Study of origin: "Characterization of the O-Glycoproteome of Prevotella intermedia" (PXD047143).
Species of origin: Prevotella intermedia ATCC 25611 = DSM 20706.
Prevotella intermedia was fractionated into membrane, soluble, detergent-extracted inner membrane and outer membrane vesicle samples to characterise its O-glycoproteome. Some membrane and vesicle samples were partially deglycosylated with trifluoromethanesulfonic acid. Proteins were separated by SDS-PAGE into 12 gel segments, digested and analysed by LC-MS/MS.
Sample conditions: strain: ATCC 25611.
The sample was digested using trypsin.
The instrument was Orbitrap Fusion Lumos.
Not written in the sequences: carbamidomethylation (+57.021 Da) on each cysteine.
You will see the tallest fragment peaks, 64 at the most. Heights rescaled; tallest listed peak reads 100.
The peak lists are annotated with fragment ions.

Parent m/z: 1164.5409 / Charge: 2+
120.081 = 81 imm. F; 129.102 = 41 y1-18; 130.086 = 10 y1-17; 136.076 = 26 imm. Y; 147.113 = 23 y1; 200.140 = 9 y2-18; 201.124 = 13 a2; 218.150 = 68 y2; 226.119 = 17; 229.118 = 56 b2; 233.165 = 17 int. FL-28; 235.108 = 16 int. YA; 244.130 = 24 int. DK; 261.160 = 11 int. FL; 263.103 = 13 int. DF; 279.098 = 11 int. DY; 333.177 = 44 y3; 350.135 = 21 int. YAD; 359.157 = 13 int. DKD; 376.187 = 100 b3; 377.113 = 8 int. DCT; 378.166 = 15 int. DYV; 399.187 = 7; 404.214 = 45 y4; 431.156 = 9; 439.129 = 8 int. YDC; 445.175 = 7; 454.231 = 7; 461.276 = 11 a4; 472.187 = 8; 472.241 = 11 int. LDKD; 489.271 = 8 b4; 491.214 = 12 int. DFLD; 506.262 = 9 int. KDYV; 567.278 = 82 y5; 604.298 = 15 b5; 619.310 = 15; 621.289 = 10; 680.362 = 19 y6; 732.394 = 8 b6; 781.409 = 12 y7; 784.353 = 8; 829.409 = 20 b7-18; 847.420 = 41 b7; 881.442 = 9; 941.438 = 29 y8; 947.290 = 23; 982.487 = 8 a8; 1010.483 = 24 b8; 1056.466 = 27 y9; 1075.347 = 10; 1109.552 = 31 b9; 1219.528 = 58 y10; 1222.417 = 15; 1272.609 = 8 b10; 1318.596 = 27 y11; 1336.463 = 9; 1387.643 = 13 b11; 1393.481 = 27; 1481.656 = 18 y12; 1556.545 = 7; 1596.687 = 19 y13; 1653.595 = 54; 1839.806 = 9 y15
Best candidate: LDFLDKDYVYDCTIYADAK (99%)
Elemental formula: C106H154N22O35S; Monoisotopic mass: 2327.0668 Da; Error: +0.2 ppm; Intensity explained: 83%; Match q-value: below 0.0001; Neutral mass: 2327.067 Da; Order taken from the database: L1-D2